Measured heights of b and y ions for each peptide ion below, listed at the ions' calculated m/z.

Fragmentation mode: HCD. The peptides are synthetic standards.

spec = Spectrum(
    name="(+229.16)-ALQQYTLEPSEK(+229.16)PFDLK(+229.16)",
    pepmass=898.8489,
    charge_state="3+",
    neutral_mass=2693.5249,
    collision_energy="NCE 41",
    peaks=[(301.207, 1.000, "b1"), (376.276, 0.500, "y1"), (414.291, 0.720, "b2"), (489.360, 0.960, "y2"), (542.350, 0.780, "b3"), (603.387, 0.120, "y6++"), (604.387, 0.200, "y3"), (667.908, 0.030, "y7++"), (670.409, 0.680, "b4"), (711.424, 0.030, "y8++"), (751.455, 0.100, "y4"), (759.950, 0.210, "y9++"), (824.472, 0.020, "y10++"), (833.472, 0.340, "b5"), (848.508, 0.720, "y5"), (881.014, 0.020, "y11++"), (924.019, 0.030, "b12++"), (931.537, 0.010, "y12++"), (934.520, 0.370, "b6"), (1047.604, 0.170, "b7"), (1103.593, 0.030, "b15++"), (1176.646, 0.240, "b8"), (1205.766, 0.040, "y6"), (1273.699, 0.020, "b9"), (1360.731, 0.030, "b10"), (1421.840, 0.020, "y8"), (1489.774, 0.020, "b11"), (1518.893, 0.070, "y9")]
)

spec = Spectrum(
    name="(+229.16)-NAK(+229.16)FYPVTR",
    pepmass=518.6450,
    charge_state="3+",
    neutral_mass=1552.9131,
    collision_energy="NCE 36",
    peaks=[(175.119, 0.400, "y1"), (276.167, 0.040, "y2"), (344.213, 0.080, "b1"), (375.235, 0.010, "y3"), (386.758, 0.210, "b3++"), (415.250, 0.040, "b2"), (460.292, 0.470, "b4++"), (472.288, 0.210, "y4"), (541.824, 1.000, "b5++"), (570.342, 0.070, "y7++"), (590.350, 0.110, "b6++"), (605.861, 0.140, "y8++"), (635.351, 0.080, "y5"), (639.884, 0.380, "b7++"), (690.408, 0.270, "b8++"), (772.508, 0.010, "b3"), (782.420, 0.090, "y6"), (919.577, 0.010, "b4"), (1082.640, 0.040, "b5")]
)

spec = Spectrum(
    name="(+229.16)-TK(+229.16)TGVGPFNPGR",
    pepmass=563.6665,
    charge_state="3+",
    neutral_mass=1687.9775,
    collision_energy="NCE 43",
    peaks=[(175.119, 1.000, "y1"), (232.140, 0.070, "y2"), (329.193, 0.760, "y3"), (331.218, 0.210, "b1"), (344.742, 0.070, "b2++"), (395.265, 0.140, "b3++"), (423.776, 0.750, "b4++"), (443.236, 0.180, "y4"), (473.310, 0.320, "b5++"), (501.821, 0.820, "b6++"), (550.347, 0.080, "b7++"), (590.305, 0.150, "y5"), (623.882, 0.070, "b8++"), (680.903, 0.060, "b9++"), (687.357, 0.200, "y6"), (744.379, 0.370, "y7"), (843.447, 0.040, "y8"), (846.545, 0.180, "b4"), (900.469, 0.180, "y9"), (945.613, 0.060, "b5"), (1001.516, 0.160, "y10"), (1002.635, 0.100, "b6")]
)

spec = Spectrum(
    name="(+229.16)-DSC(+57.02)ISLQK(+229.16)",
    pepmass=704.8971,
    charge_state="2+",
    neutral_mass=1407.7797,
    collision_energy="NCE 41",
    peaks=[(345.197, 0.710, "b1"), (376.276, 0.730, "y1"), (432.229, 0.280, "b2"), (504.334, 0.530, "y2"), (592.260, 1.000, "b3"), (617.418, 0.340, "y3"), (704.450, 0.600, "y4"), (792.376, 0.790, "b5"), (817.534, 0.150, "y5"), (905.460, 0.280, "b6"), (977.565, 0.090, "y6"), (1033.519, 0.240, "b7"), (1064.597, 0.240, "y7")]
)

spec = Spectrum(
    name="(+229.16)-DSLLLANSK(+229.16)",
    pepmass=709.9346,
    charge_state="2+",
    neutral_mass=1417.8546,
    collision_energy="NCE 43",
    peaks=[(345.197, 0.750, "b1"), (376.276, 0.310, "y1"), (432.229, 0.990, "b2"), (463.308, 0.310, "y2"), (545.313, 1.000, "b3"), (577.351, 0.260, "y3"), (648.388, 0.320, "y4"), (658.397, 0.840, "b4"), (761.472, 0.200, "y5"), (771.481, 0.320, "b5"), (842.518, 0.120, "b6"), (874.556, 0.090, "y6"), (956.561, 0.040, "b7"), (987.640, 0.020, "y7"), (1043.593, 0.010, "b8"), (1074.672, 0.030, "y8")]
)

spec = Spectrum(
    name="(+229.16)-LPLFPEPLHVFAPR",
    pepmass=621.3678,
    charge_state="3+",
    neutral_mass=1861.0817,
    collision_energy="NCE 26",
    peaks=[(272.172, 0.030, "y2"), (343.209, 0.060, "y3"), (343.254, 0.210, "b1"), (363.706, 0.500, "y6++"), (468.774, 0.970, "y8++"), (490.277, 0.360, "y4"), (533.296, 0.010, "y9++"), (553.391, 0.340, "b3"), (581.822, 0.660, "y10++"), (589.346, 0.380, "y5"), (637.379, 0.380, "b9++"), (655.356, 0.100, "y11++"), (686.913, 0.240, "b10++"), (700.460, 1.000, "b4"), (726.405, 0.310, "y6"), (760.425, 0.260, "y13++"), (795.966, 0.060, "b12++"), (839.489, 0.090, "y7"), (926.555, 0.630, "b6"), (936.541, 0.510, "y8"), (1065.584, 0.080, "y9"), (1136.692, 0.200, "b8"), (1162.637, 0.180, "y10")]
)

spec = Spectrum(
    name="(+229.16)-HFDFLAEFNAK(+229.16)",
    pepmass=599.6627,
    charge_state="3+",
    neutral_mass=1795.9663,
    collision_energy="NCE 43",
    peaks=[(257.652, 0.020, "b2++"), (315.166, 0.810, "b3++"), (367.229, 0.310, "b1"), (376.276, 0.440, "y1"), (388.700, 0.330, "b4++"), (445.242, 0.070, "b5++"), (447.313, 0.400, "y2"), (480.761, 0.020, "b6++"), (514.298, 0.100, "b2"), (561.356, 0.370, "y3"), (629.324, 1.000, "b3"), (708.424, 0.170, "y4"), (776.393, 0.540, "b4"), (837.467, 0.050, "y5"), (889.477, 0.130, "b5"), (908.504, 0.050, "y6"), (960.514, 0.090, "b6"), (1089.557, 0.040, "b7")]
)

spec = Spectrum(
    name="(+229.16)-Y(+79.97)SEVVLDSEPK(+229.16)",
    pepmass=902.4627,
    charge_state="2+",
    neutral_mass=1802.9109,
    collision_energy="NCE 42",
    peaks=[(376.276, 0.180, "y1"), (473.200, 0.240, "b1"), (473.328, 1.000, "y2"), (560.232, 0.120, "b2"), (602.371, 0.020, "y3"), (689.274, 0.450, "b3"), (689.403, 0.130, "y4"), (788.343, 0.270, "b4"), (804.430, 0.040, "y5"), (887.411, 0.140, "b5"), (917.514, 0.030, "y6"), (1000.495, 0.030, "b6"), (1016.583, 0.020, "y7"), (1115.522, 0.070, "b7")]
)

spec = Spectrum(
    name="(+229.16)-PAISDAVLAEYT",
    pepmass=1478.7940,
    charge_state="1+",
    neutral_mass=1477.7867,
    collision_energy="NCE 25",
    peaks=[(398.260, 0.110, "b2"), (511.344, 0.320, "b3"), (598.376, 0.110, "b4"), (713.403, 0.700, "b5"), (784.440, 0.400, "b6"), (883.509, 1.000, "b7"), (996.593, 0.940, "b8"), (1067.630, 0.770, "b9"), (1196.672, 0.960, "b10"), (1359.736, 0.620, "b11")]
)

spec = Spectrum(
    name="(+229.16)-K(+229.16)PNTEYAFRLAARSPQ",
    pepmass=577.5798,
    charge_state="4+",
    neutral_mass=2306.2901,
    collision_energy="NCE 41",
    peaks=[(147.076, 0.260, "y1"), (244.129, 0.750, "y2"), (294.218, 0.630, "b1++"), (315.172, 0.020, "y6++"), (331.161, 0.130, "y3"), (342.744, 0.030, "b2++"), (399.766, 0.160, "b3++"), (449.764, 0.030, "y8++"), (450.289, 0.200, "b4++"), (487.262, 0.060, "y4"), (514.811, 1.000, "b5++"), (522.633, 0.150, "b9+++"), (523.299, 0.050, "y9++"), (558.299, 0.200, "y5"), (558.817, 0.080, "y10++"), (560.328, 0.030, "b10+++"), (584.007, 0.060, "b11+++"), (587.428, 0.210, "b1"), (596.342, 0.590, "b6++"), (607.686, 0.170, "b12+++"), (629.337, 0.390, "y6"), (631.861, 0.490, "b7++"), (640.349, 0.310, "y11++"), (659.719, 0.040, "b13+++"), (704.870, 0.110, "y12++"), (705.395, 0.140, "b8++"), (742.421, 0.360, "y7"), (755.394, 0.090, "y13++"), (812.416, 0.110, "y14++"), (860.942, 0.450, "y15++")]
)

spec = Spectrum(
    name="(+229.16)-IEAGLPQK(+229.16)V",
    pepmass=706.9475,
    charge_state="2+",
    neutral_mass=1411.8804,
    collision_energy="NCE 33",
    peaks=[(343.254, 0.430, "b1"), (472.297, 0.390, "b2"), (475.344, 0.120, "y2"), (543.334, 0.190, "b3"), (600.355, 0.330, "b4"), (603.403, 0.060, "y3"), (648.408, 0.070, "b8++"), (700.456, 1.000, "y4"), (713.440, 0.570, "b5"), (813.540, 0.060, "y5"), (870.561, 0.120, "y6"), (941.598, 0.130, "y7"), (1070.641, 0.110, "y8")]
)

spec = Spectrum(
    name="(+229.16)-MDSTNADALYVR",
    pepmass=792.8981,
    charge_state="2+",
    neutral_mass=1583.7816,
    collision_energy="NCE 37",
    peaks=[(175.119, 0.540, "y1"), (274.187, 0.070, "y2"), (361.211, 0.160, "b1"), (437.251, 0.060, "y3"), (476.238, 0.450, "b2"), (550.335, 0.050, "y4"), (563.270, 0.110, "b3"), (621.372, 1.000, "y5"), (664.317, 0.110, "b4"), (736.399, 0.050, "y6"), (778.360, 0.160, "b5"), (807.436, 0.050, "y7"), (849.397, 0.090, "b6"), (921.479, 0.050, "y8"), (964.424, 0.580, "b7"), (1022.527, 0.060, "y9"), (1035.461, 0.390, "b8"), (1109.559, 0.360, "y10"), (1148.546, 0.190, "b9"), (1224.585, 0.150, "y11"), (1311.609, 0.050, "b10")]
)